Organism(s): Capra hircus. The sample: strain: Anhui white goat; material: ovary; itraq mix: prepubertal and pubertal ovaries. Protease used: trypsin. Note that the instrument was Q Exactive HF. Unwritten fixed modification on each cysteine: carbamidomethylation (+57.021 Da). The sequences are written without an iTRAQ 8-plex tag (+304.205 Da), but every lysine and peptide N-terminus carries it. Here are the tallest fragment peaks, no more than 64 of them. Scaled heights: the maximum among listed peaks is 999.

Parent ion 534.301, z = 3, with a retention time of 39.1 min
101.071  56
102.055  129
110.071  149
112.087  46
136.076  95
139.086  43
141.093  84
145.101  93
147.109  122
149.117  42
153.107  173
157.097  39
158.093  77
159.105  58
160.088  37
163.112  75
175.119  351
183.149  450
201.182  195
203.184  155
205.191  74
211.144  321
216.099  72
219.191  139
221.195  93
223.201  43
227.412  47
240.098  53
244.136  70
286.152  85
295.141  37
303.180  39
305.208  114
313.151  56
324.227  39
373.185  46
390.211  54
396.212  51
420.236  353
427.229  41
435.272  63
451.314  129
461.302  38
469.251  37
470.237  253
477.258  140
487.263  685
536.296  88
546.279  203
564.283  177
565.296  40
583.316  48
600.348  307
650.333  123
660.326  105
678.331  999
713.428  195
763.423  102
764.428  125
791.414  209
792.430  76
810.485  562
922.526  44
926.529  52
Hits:
  DGSNLPILPSQR, very strong
Formula: C62[13C]7H117N20[15N]O22 | Theoretical neutral mass: 1599.8887 Da | Matched intensity: 69% | Bond coverage: 11 of 11 | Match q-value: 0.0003
Assigned peaks:
- imm(Q), 101.07
- imm(R-NH3), 112.09
- y1-NH3, 158.09
- y1, 175.12
- internal-LP-CO, 183.15
- internal-LP, 211.14
- internal-SQ, 216.10
- y4(2+), 244.14
- y2-NH3, 286.15
- internal-PSQ-H2O, 295.14
- y2, 303.18
- internal-PSQ, 313.15
- internal-LPI, 324.23
- y3-NH3, 373.19
- y3, 390.21
- b1, 420.24
- y4-H2O, 469.25
- y4-NH3, 470.24
- b2, 477.26
- y4, 487.26
- a3, 536.30
- b3-H2O, 546.28
- b3, 564.28
- y5-NH3, 583.32
- y5, 600.35
- b4-H2O, 660.33
- b4, 678.33
- y6, 713.43
- a5, 763.42
- b5, 791.41
- y7, 810.49